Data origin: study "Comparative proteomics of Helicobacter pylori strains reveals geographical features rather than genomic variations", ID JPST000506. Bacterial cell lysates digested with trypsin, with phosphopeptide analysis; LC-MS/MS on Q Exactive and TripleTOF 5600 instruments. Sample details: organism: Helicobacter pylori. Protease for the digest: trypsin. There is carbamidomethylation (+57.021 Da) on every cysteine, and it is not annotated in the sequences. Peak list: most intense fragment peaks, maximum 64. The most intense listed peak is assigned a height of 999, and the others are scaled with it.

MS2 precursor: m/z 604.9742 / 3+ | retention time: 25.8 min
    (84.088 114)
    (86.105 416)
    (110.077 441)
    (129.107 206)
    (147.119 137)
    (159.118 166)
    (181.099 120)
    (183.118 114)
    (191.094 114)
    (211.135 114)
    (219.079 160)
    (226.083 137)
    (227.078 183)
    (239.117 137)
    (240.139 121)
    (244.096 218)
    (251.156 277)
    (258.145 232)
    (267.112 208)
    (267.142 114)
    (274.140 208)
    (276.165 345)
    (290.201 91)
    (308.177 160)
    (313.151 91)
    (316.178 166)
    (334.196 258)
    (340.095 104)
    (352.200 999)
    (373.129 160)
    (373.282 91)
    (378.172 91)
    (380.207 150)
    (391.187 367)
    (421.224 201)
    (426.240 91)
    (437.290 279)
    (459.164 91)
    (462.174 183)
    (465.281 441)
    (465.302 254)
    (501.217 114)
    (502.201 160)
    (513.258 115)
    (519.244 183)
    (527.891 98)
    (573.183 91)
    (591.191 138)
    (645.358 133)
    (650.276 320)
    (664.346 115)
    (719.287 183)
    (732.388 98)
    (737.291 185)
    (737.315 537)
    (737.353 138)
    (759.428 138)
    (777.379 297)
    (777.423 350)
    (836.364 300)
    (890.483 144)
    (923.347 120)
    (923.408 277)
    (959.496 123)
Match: ITHLPTNISVSMQDEK (0.99)
Monoisotopic mass: 1811.9087 Da
Mass error: -4.4 ppm
From protein: Peptide chain release factor 1 (prfA, P55998)
Precursor neutral mass: 1811.901 Da
Stretches of unproven order: I1-H3, P5-N7, E15-K16
Fragment matches:
ion	m/z
y2	276.165
y3	391.187
y4	519.244
y5	650.276
y6	737.315
y7	836.364
y8	923.408
b3	352.200
b4	465.281
b7	777.423
b8	890.483
y2-H2O	258.145
y4-H2O	501.217
y4-NH3	502.201
y6-H2O	719.287
b3-H2O	334.196
b6-H2O	645.358
b7-H2O	759.428
b7-H2O^2	380.207
b9-H2O	959.496
a4	437.290
int(SM)	219.079
int(TH)	239.117
int(QD)	244.096
int(SVS)	274.140
int(PTN)	313.151
int(QDE)	373.129
int(LPTN)	426.240
int(PTNIS)	513.258